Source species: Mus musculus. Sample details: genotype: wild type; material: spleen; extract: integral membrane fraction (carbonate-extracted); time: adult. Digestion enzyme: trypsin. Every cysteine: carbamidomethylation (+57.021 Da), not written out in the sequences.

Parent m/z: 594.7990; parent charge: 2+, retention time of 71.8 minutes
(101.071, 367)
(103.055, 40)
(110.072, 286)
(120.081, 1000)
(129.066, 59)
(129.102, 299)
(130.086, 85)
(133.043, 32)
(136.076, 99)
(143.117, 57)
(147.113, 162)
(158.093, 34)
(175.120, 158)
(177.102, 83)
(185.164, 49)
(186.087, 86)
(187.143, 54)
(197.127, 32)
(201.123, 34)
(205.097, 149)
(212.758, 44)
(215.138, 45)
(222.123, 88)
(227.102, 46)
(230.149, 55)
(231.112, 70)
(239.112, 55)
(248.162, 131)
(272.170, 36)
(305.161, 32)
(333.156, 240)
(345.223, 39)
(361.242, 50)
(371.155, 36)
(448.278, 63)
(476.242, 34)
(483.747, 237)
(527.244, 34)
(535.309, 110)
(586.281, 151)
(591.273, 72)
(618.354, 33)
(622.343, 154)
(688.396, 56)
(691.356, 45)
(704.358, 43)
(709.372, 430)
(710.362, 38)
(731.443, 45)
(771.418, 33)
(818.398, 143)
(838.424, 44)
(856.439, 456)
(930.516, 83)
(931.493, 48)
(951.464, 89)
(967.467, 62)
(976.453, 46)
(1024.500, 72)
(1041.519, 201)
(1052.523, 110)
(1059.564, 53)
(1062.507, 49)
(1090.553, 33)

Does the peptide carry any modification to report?
No.

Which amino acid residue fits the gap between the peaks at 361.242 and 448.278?
Subtraction gives 87.036, which matches the residue mass of serine (S) (87.032).

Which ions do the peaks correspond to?
y1 +K (147.113) | y2 +T (248.162) | y3 +L (361.242) | y4 +S (448.278) | y5 +S (535.309) | y6 +S (622.343) | y7 +S (709.372) | y8 +F (856.439) | y10 +GQ (1041.519) | b2 +FG (205.097) | b3 +Q (333.156) | y1-H2O (129.102) | y1-NH3 (130.086) | y2-H2O (230.149) | y7-H2O (691.356) | y8-H2O (838.424) | y9-NH3 (967.467) | y9-H2O++ (483.747) | y10-NH3 (1024.500) | a2 (177.102) | a3 (305.161) | precursor-NH3++ (586.281) | internal GQ-CO (158.093) | internal GQ (186.087) | internal LT-CO (187.143) | internal LT-H2O (197.127) | internal SL (201.123) | internal LT (215.138) | Imm-Q (101.071) | Imm-F (120.081)

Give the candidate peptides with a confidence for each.
FGQFSSSSLTK [99%]

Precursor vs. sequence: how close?
The calculated m/z comes out at 594.7984, for an error of +1.0 ppm.

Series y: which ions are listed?
y1, y2, y3, y4, y5, y6, y7, y8 and y10.